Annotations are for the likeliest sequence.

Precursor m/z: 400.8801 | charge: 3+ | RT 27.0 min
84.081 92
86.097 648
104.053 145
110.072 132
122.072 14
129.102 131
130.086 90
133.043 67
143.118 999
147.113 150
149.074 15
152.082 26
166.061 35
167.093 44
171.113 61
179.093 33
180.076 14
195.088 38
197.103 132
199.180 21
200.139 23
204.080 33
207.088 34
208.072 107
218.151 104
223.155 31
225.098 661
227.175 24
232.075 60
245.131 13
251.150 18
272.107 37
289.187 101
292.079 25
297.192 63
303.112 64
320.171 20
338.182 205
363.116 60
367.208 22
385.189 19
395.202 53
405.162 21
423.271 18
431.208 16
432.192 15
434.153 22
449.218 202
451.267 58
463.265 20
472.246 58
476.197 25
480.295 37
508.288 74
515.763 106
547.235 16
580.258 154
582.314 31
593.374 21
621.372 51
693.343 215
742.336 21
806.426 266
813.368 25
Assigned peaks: 147.113 is y1 | 218.151 is y2 | 289.187 is y3 | 449.218 is y4 | 580.258 is y5 | 693.343 is y6 | 806.426 is y7 | 472.246 is y8^2 | 515.763 is y9^2 | 171.113 is b2 | 395.202 is b4 | 508.288 is b5 | 621.372 is b6 | 129.102 is y1-18 | 130.086 is y1-17 | 200.139 is y2-18 | 431.208 is y4-18 | 432.192 is y4-17 | 143.118 is a2 | 367.208 is a4 | 480.295 is a5 | 593.374 is a6 | 197.103 is SH-28 internal | 199.180 is IL-28 internal | 204.080 is C[Carbamidomethyl]A-28 internal | 207.088 is SH-18 internal | 223.155 is HI-28 internal | 225.098 is SH internal | 227.175 is IL internal | 232.075 is C[Carbamidomethyl]A internal | 245.131 is LM internal | 251.150 is HI internal | 292.079 is MC[Carbamidomethyl] internal | 303.112 is C[Carbamidomethyl]AA internal | 320.171 is ISH-18 internal | 338.182 is ISH internal | 363.116 is MC[Carbamidomethyl]A internal | 405.162 is LMC[Carbamidomethyl] internal | 434.153 is MC[Carbamidomethyl]AA internal | 451.267 is ISHI internal | 476.197 is LMC[Carbamidomethyl]A internal | 84.081 is imm K-17 | 86.097 is imm L/I | 104.053 is imm M | 110.072 is imm H | 133.043 is imm C(cam)
Candidate: GISHILMC[Carbamidomethyl]AAK (confident, 99%)
Chemical formula: C51H89N15O14S2
Precursor error: +2.5 ppm
Source protein: Electron transfer flavoprotein small subunit (etfB, B0MCQ5)
Protein positions: 96-106
Neutral mass: 1199.618 Da
Stretches of unproven order: G1-I2

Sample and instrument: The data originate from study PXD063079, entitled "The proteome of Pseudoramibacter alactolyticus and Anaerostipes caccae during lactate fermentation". Organisms in this study: Anaerostipes caccae and Pseudoramibacter alactolyticus. The digesting enzyme was trypsin. Recorded with HCD fragmentation (instrument: Q Exactive).